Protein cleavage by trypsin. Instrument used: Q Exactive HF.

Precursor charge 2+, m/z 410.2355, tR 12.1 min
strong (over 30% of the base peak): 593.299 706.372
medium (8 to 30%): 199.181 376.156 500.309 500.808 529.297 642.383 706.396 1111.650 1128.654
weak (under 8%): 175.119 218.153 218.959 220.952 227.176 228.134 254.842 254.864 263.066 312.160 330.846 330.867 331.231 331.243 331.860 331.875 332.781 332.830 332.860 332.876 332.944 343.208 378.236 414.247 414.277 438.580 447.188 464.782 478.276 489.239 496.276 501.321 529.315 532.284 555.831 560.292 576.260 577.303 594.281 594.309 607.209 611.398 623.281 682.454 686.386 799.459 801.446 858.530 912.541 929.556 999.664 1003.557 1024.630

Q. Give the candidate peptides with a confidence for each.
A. LLDM[Oxidation]LAK (almost certain, 98%)

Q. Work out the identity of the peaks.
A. 199.181 [a2] | 218.153 [y2] | 227.176 [b2] | 331.231 [y3] | 376.156 [internal-LDM[Oxidation]] | 378.236 [prec-CH4SO^2] | 478.276 [y4] | 489.239 [b4] | 529.297 [y5-CH4SO] | 576.260 [y5-NH3] | 593.299 [y5] | 642.383 [y6-CH4SO] | 706.372 [y6]

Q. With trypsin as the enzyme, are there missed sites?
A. There are none.

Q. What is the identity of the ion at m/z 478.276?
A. m/z 478.276 is due to y4, that is, the last 4 residues (MLAK), charge 1+.